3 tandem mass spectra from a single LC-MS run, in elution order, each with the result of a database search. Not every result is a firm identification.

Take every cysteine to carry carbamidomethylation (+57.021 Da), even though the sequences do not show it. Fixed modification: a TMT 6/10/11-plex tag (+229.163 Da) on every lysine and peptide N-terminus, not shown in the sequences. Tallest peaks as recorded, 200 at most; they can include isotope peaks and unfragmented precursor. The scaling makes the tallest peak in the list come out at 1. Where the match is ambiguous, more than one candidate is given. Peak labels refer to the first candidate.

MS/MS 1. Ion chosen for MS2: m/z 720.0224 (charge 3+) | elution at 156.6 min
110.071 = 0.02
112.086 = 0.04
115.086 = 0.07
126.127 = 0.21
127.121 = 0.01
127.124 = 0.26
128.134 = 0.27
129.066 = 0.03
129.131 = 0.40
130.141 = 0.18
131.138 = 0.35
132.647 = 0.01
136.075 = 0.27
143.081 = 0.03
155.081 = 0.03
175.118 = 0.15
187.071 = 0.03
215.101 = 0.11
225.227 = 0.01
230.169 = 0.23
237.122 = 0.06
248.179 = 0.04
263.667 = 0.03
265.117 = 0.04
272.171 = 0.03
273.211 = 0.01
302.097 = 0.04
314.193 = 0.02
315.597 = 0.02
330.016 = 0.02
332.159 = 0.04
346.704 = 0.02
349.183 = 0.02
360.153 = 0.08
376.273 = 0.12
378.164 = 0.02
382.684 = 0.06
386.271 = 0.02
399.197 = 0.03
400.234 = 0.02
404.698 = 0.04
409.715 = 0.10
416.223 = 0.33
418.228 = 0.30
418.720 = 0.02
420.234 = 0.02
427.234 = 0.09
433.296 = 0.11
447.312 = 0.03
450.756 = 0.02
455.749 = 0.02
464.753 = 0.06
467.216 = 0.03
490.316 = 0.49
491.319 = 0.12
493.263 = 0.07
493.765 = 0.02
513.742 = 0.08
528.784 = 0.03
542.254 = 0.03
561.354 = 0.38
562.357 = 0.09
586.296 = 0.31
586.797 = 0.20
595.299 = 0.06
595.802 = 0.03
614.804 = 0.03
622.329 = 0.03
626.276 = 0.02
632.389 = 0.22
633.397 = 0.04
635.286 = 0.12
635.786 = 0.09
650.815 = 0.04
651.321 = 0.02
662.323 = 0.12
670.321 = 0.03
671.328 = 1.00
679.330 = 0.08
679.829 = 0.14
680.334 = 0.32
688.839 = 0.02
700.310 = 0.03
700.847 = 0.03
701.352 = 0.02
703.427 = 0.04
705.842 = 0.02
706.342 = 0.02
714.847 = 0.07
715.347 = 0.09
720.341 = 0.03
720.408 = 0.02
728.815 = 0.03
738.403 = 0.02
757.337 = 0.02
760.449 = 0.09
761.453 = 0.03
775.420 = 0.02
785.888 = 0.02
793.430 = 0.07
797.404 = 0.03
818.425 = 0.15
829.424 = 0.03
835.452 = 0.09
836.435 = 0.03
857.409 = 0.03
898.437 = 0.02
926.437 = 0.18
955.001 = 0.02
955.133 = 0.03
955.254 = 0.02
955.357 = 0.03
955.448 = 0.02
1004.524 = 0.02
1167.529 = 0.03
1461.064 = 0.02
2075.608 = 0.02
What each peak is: 376.273 y1 +K, 433.296 y2 +G, 490.316 y3 +G, 561.354 y4 +A, 632.389 y5 +A, 703.427 y6 +A, 760.449 y7 +G, 1004.524 y9 +DE, 386.271 b1 +R, 513.742 b7++, 542.254 b8++ +G, 635.286 b10++ +AD, 263.667 b3-H3PO4++, 314.193 b4-H3PO4++, 404.698 b5-H2O++, 400.234 b6-H3PO4++, 464.753 b7-H3PO4++, 493.263 b8-H3PO4++, 528.784 b9-H3PO4++, 586.296 b10-H3PO4++, 626.276 b10-H2O++, 650.815 b11-H3PO4++, 679.330 b12-H3PO4++, 714.847 b13-H3PO4++, 785.888 b15-H3PO4++, 302.097 internal DEG, 112.086 Imm-R-NH3, 230.169 whole tag, 126.127 tag reporter, 127.121 tag reporter, 127.124 tag reporter, 128.134 tag reporter, 129.131 tag reporter, 130.141 tag reporter, 131.138 tag reporter, 491.319 y3 isotope, 493.765 b8-H3PO4++ isotope, 562.357 y4 isotope, 586.797 b10-H3PO4++ isotope, 633.397 y5 isotope, 635.786 b10++ isotope, 651.321 b11-H3PO4++ isotope, 715.347 b13-H3PO4++ isotope, 761.453 y7 isotope
Leading candidate: RAS(+79.97)TTAEGADEGAAAGGK (confidence 80%) / RAST(+79.97)TAEGADEGAAAGGK (confidence 15%)
These differ only in where the modification sits.
Protein's organism: Chlamydomonas reinhardtii

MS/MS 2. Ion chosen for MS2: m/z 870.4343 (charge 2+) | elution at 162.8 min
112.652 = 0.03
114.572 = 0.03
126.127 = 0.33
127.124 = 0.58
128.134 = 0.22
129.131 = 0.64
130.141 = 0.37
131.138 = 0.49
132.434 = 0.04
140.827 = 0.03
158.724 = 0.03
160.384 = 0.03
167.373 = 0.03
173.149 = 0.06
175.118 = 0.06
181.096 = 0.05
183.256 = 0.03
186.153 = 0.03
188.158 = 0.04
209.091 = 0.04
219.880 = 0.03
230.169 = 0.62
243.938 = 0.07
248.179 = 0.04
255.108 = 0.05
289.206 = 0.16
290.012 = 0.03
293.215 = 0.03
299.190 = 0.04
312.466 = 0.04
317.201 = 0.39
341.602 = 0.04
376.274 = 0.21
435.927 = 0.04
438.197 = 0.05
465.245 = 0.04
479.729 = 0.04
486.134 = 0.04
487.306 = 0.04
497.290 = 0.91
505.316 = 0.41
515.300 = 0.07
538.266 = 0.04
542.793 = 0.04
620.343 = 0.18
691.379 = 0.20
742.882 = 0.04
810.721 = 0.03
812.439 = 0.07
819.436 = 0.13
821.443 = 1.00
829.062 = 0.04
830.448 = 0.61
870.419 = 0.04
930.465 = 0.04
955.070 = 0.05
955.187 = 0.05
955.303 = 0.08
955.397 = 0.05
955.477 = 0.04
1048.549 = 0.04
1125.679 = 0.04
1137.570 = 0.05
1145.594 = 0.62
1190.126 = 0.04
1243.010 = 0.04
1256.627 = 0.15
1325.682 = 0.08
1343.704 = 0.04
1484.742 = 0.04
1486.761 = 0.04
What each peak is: 376.274 y1 +K, 505.316 y2 +E, 620.343 y3 +D, 691.379 y4 +A, 819.436 y5 +Q, 1048.549 y7 +TQ, 1145.594 y8 +P, 317.201 b1 +S, 487.306 y2-H2O, 930.465 y6-NH3, 465.245 y6-H2O++, 1325.682 y10-H3PO4, 497.290 b3-H3PO4, 1137.570 b9-H3PO4, 289.206 a1, 821.443 parent-H3PO4++, 230.169 whole tag, 126.127 tag reporter, 127.124 tag reporter, 128.134 tag reporter, 129.131 tag reporter, 130.141 tag reporter, 131.138 tag reporter
Leading candidate: SPT(+79.97)PTQQADEK (confidence 85%) / S(+79.97)PTPTQQADEK (confidence 15%)
These differ only in where the modification sits.
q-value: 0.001
Protein's organism: Chlamydomonas reinhardtii
Order taken from the database: P2-T3, T5-Q6

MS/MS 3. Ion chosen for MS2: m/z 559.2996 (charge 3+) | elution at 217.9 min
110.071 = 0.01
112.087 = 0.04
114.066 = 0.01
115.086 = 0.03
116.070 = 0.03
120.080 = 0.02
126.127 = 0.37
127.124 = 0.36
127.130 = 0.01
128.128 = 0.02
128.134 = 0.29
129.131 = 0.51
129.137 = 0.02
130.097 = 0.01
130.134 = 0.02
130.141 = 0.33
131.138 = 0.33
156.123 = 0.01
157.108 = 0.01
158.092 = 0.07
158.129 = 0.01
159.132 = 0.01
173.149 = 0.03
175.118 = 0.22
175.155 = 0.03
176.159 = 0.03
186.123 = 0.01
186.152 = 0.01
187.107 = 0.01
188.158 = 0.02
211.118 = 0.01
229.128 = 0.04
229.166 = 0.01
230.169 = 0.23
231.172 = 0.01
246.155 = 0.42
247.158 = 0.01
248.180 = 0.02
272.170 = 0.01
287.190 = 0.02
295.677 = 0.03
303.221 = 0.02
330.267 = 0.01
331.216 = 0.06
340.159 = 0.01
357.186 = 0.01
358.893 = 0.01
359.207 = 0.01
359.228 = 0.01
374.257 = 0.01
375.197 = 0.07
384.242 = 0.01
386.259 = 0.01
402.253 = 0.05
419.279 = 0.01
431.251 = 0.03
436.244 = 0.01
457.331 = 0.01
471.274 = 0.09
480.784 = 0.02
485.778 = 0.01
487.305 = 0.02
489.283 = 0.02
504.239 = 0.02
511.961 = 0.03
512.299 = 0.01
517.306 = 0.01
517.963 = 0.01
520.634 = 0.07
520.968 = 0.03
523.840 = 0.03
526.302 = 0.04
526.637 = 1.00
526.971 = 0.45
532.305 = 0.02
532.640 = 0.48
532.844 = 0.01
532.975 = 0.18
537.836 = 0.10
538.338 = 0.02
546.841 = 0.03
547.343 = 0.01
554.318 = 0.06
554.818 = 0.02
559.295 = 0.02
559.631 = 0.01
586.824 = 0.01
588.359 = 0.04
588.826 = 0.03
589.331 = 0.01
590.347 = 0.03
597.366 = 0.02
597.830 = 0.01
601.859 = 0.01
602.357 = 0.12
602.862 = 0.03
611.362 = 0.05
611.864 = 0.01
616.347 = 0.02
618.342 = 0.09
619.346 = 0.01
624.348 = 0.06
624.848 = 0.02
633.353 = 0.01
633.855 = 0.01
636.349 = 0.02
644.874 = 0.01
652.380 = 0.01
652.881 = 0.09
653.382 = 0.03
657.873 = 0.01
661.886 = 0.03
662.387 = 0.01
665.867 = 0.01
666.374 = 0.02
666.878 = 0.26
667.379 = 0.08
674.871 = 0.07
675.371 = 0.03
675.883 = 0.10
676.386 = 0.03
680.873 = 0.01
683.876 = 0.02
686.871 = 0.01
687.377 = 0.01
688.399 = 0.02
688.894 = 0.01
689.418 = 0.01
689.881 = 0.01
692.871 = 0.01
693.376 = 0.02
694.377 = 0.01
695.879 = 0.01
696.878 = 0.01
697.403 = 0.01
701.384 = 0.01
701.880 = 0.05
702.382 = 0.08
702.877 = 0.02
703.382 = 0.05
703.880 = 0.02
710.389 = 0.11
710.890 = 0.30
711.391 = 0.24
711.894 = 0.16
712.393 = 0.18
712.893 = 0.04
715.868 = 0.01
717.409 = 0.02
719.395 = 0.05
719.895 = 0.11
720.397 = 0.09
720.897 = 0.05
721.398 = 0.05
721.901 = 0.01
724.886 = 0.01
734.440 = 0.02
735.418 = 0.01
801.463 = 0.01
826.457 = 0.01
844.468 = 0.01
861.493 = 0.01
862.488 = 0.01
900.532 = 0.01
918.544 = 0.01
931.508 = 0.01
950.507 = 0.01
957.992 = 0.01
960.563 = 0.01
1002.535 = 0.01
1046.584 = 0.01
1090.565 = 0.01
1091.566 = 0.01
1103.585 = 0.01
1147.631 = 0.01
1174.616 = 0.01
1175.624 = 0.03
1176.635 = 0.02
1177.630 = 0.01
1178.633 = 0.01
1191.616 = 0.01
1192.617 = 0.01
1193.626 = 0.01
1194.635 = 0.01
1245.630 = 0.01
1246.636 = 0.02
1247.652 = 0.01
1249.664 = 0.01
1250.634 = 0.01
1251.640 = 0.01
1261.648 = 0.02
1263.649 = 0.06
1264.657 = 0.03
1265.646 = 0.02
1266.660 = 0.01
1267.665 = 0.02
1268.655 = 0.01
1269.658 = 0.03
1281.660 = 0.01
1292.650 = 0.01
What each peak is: 175.118 y1 +R, 246.155 y2 +A, 375.197 y3 +E, 504.239 y4 +E, 861.493 y5 +K, 431.251 y5++, 960.563 y6 +V, 480.784 y6++, 554.318 y7++ +F, 331.216 b1 +T, 402.253 b2 +A, 586.824 b6++, 715.868 b8++ +EE, 157.108 y1-H2O, 158.092 y1-NH3, 229.128 y2-NH3, 357.186 y3-H2O, 844.468 y5-NH3, 588.826 y8-H3PO4++, 624.348 y9-H3PO4++, 384.242 b2-H2O, 471.274 b3-H3PO4, 618.342 b4-H3PO4, 717.409 b5-H3PO4, 537.836 b6-H3PO4++, 602.357 b7-H3PO4++, 666.878 b8-H3PO4++, 303.221 a1, 374.257 a2, 526.637 parent-H3PO4+++, 559.295 parent+++, 457.331 internal VK, 487.305 internal KE, 616.347 internal KEE, 112.087 Imm-R-NH3, 120.080 Imm-F, 230.169 whole tag, 126.127 tag reporter, 127.124 tag reporter, 127.130 tag reporter, 128.128 tag reporter, 128.134 tag reporter, 129.131 tag reporter, 129.137 tag reporter, 130.134 tag reporter, 130.141 tag reporter, 131.138 tag reporter, 231.172 whole tag isotope, 247.158 y2 isotope, 526.971 parent-H3PO4+++ isotope, 538.338 b6-H3PO4++ isotope, 554.818 y7++ isotope, 559.631 parent+++ isotope, 589.331 y8-H3PO4++ isotope, 602.862 b7-H3PO4++ isotope, 619.346 b4-H3PO4 isotope, 624.848 y9-H3PO4++ isotope, 667.379 b8-H3PO4++ isotope
Leading candidate: TAS(+79.97)FVKEEAR (confidence 99%)
Protein's organism: Chlamydomonas reinhardtii
Order taken from the database: none

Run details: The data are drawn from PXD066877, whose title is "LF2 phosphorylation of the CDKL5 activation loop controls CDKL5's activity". Species of origin: Chlamydomonas reinhardtii. The study asks how the kinase CDKL5 (LF5) is activated by LF2 and how its loss changes cilia in Chlamydomonas. Purified flagella from wild type and lf5 mutant cells, along with CDKL5 mutant and rescued strains, were compared by TMT-labelled proteomics and phosphoproteomics. Each run holds a TMT mix of several strains. Experimental condition: method: TMT 6-plex, Q Exactive Plus. Digest: trypsin. Frag. method: HCD.